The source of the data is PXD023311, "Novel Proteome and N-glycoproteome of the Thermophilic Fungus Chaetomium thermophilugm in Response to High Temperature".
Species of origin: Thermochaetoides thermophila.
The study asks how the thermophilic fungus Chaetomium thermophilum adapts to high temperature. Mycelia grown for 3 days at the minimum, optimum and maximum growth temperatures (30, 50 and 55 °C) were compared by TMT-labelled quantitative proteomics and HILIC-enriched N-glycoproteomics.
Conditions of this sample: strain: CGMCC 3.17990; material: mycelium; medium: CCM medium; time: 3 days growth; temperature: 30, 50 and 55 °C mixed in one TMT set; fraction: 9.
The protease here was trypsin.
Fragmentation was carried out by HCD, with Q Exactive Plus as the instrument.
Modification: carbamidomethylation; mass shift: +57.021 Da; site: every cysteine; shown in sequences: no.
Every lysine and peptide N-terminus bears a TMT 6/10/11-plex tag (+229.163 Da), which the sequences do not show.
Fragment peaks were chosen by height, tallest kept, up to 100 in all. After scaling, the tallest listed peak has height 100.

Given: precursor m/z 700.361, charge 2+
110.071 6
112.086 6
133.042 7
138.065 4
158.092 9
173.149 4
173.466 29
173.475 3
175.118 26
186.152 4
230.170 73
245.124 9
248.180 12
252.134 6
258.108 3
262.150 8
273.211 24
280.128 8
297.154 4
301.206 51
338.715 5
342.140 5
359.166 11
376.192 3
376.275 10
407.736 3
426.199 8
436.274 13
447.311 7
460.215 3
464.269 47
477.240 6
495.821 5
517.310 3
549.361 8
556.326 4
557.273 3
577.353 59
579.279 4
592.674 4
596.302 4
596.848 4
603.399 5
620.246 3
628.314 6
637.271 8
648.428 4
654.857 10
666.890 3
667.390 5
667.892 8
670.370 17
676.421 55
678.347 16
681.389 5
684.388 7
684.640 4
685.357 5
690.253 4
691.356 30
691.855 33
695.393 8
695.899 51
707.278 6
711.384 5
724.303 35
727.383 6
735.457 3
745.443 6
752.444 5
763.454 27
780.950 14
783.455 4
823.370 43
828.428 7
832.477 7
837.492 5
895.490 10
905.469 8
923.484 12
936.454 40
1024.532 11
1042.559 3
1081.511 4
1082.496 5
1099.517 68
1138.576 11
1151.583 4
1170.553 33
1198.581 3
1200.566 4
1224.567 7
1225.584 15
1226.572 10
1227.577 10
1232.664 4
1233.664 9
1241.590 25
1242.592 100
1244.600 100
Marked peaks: 175.118 (y1+), 262.150 (y2+), 376.192 (y3+), 477.240 (y4+), 637.271 (y5+), 724.303 (y6+), 823.370 (y7+), 936.454 (y8+), 1099.517 (y9+), 301.206 (b1+), 464.269 (b2+), 577.353 (b3+), 676.421 (b4+), 763.454 (b5+), 923.484 (b6+), 1024.532 (b7+), 1138.576 (b8+), 158.092 (y1-NH3+), 245.124 (y2-NH3+), 359.166 (y3-NH3+), 460.215 (y4-NH3+), 620.246 (y5-NH3+), 707.278 (y6-NH3+), 1081.511 (y9-H2O+), 1082.496 (y9-NH3+), 745.443 (b5-H2O+), 905.469 (b6-H2O+), 273.211 (a1+), 436.274 (a2+), 549.361 (a3+), 648.428 (a4+), 735.457 (a5+), 895.490 (a6+), 691.356 (parent-H2O++), 691.855 (parent-NH3++), 112.086 (R-NH3 immonium), 133.042 (C(cam) immonium), 230.170 (whole tag)
Peptide: AYLVSCTNSR, 99%
Modifications: only the fixed ones
Chemical formula: C56[13C]4H99N16[15N]O19S
Bonds covered: 9 of 9
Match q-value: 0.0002
From protein: Homoaconitase, mitochondrial (CTHT_0069590, G0SHD0)
Neutral mass: 1398.707 Da
Stretches of unproven order: none